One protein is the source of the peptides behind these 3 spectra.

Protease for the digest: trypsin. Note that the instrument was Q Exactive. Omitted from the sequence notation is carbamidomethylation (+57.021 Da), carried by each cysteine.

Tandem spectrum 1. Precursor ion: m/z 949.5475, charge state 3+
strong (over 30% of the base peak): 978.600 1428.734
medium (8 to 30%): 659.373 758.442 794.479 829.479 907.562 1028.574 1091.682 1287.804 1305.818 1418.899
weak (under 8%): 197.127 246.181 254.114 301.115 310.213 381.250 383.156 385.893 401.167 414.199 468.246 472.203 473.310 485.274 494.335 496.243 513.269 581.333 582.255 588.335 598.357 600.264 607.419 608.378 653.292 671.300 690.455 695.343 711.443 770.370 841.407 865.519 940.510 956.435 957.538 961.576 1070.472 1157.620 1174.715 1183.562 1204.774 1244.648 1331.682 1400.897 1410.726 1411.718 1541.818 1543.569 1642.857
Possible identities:
  IKELNPVIALLTLPSSEAQAVADNIVK (very strong)
Peaks accounted for: 197.127 int PV, 246.181 y2, 301.115 int ADN, 310.213 int PVI, 381.250 int PVIA, 401.167 int PSSE, 414.199 int ADNI, 472.203 int PSSEA, 473.310 y4, 485.274 int KELN, 494.335 int PVIAL, 581.333 b5-NH3, 588.335 y5, 598.357 b5, 600.264 int PSSEAQ, 607.419 int PVIALL, 659.373 y6, 758.442 y7, 794.479 b7, 829.479 y8, 907.562 b8, 940.510 y9-NH3, 957.538 y9, 961.576 b9-NH3, 978.600 b9, 1028.574 y10, 1091.682 b10, 1157.620 y11, 1204.774 b11, 1244.648 y12, 1287.804 b12-H2O, 1305.818 b12, 1331.682 y13, 1400.897 b13-H2O, 1410.726 y14-H2O, 1411.718 y14-NH3, 1418.899 b13, 1428.734 y14, 1541.818 y15, 1642.857 y16

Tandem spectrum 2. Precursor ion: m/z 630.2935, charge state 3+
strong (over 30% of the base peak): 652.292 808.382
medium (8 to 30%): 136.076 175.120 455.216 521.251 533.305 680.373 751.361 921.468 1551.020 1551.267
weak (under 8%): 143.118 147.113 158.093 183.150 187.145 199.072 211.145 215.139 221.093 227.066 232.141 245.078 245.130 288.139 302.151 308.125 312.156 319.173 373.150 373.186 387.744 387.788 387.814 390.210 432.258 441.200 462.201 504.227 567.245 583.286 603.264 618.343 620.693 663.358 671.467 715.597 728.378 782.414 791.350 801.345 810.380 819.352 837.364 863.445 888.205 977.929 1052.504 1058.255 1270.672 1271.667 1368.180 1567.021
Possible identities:
  EDLTSGYAMLGVMMNTR (very strong)
Peaks accounted for: 136.076 imm. Y, 158.093 y1-NH3, 175.120 y1, 187.145 int LT-CO, 215.139 int LT, 221.093 int GY, 227.066 b2-H2O, 245.078 b2, 288.139 int GVM, 308.125 int SGY, 373.186 y3-NH3, 390.210 y3, 441.200 b4-H2O, 504.227 y4-NH3, 521.251 y4, 603.264 b6, 652.292 y5, 751.361 y6, 791.350 y7-NH3, 808.382 y7, 819.352 b8-H2O, 837.364 b8, 921.468 y8, 1052.504 y9

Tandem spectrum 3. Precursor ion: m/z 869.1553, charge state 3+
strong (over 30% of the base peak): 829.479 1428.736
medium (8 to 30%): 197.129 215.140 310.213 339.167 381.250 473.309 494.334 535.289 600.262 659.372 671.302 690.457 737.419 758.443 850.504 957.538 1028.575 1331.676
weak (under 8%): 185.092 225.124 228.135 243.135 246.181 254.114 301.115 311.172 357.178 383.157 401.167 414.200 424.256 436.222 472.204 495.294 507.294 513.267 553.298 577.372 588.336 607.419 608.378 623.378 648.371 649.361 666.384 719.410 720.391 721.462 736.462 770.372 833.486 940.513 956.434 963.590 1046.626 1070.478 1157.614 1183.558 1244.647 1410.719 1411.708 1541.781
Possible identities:
  ELNPVIALLTLPSSEAQAVADNIVK (very strong)
Peaks accounted for: 185.092 int PS, 197.129 int PV, 215.140 a2, 225.124 b2-H2O, 228.135 int LN, 243.135 b2, 246.181 y2, 301.115 int ADN, 310.213 int PVI, 311.172 int NPV, 339.167 b3-H2O, 357.178 b3, 381.250 int PVIA, 401.167 int PSSE, 414.200 int ADNI, 424.256 int LNPV, 436.222 b4-H2O, 472.204 int PSSEA, 473.309 y4, 494.334 int PVIAL, 535.289 b5-H2O, 553.298 b5, 588.336 y5, 600.262 int PSSEAQ, 607.419 int PVIALL, 648.371 b6-H2O, 649.361 b6-NH3, 659.372 y6, 666.384 b6, 719.410 b7-H2O, 720.391 b7-NH3, 737.419 b7, 758.443 y7, 829.479 y8, 833.486 b8-NH3, 850.504 b8, 940.513 y9-NH3, 957.538 y9, 963.590 b9, 1028.575 y10, 1046.626 b10-H2O, 1157.614 y11, 1244.647 y12, 1331.676 y13, 1410.719 y14-H2O, 1411.708 y14-NH3, 1428.736 y14

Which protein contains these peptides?
Redox-sensing transcriptional repressor Rex (rex, A0AAE6ISE7, Treponema phagedenis).

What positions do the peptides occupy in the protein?
IKELNPVIALLTLPSSEAQAVADNIVK (142-168), ELNPVIALLTLPSSEAQAVADNIVK (144-168), EDLTSGYAMLGVMMNTR (193-209).

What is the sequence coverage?
The coverage comes to 44 of 212 residues, or 21%.